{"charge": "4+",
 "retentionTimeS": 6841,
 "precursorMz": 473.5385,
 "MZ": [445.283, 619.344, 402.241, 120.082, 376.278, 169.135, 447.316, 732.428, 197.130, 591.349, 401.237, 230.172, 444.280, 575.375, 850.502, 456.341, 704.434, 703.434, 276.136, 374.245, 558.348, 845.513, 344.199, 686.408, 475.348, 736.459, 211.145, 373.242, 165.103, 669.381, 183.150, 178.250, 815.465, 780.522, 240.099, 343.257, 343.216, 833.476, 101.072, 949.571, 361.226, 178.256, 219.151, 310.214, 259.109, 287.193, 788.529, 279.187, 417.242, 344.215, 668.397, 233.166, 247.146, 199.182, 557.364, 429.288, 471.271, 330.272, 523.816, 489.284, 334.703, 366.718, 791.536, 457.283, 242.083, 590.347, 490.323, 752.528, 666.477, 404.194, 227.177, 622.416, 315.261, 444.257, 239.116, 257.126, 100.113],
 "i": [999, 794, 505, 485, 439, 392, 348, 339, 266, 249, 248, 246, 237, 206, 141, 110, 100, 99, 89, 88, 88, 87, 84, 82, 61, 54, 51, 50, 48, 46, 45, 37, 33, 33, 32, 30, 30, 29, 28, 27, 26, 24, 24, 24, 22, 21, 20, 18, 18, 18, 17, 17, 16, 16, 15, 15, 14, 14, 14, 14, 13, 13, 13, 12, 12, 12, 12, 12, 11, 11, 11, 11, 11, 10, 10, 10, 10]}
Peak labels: 445.283 [internal AFIL], 619.344 [b5], 120.082 [F immonium], 376.278 [y1], 169.135 [internal PV-CO], 447.316 [y2], 732.428 [b6], 197.130 [internal PV], 591.349 [a5], 401.237 [b3], 230.172 [tag ion], 575.375 [y3], 850.502 [y5], 704.434 [a6], 703.434 [y4], 276.136 [internal FQ], 374.245 [internal FIL], 558.348 [y3-NH3], 845.513 [b7], 344.199 [internal PVF], 686.408 [y4-NH3], 211.145 [internal LP], 373.242 [a3], 183.150 [internal LP-CO], 833.476 [y5-NH3], 101.072 [Q immonium], 949.571 [y6], 219.151 [internal VF-CO], 310.214 [internal LPV], 287.193 [b1], 417.242 [y5-NH3^2+], 344.215 [b2], 247.146 [internal VF], 199.182 [internal IL-CO], 557.364 [y3-H2O], 523.816 [y7^2+], 457.283 [internal LPVF], 404.194 [internal FQQ], 227.177 [internal IL], 257.126 [internal QQ]
Best match: [TMT6plex]-GGGAFILPVFQQAK[TMT6plex] 99%
Modified residues: a TMT 6/10/11-plex tag on the N-terminus and a TMT 6/10/11-plex tag on K14
Chemical formula: C84[13C]8H145N19[15N]2O21
Calculated monoisotopic mass: 1890.1133 Da
Backbone bonds with an ion: 12 of 13
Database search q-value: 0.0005
Protein: Band 7 protein (Dhaf_3314, B8G2I2)
Position in protein: 61-74
Species: Desulfitobacterium hafniense
Residues whose order the peaks leave open: A4-F5

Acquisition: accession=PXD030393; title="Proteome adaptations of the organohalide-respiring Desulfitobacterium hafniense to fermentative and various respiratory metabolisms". The sample was prepared from Desulfitobacterium hafniense DCB-2. The peptides result from digestion with trypsin. Fragmentation was carried out by HCD, with Orbitrap Fusion Lumos as the instrument.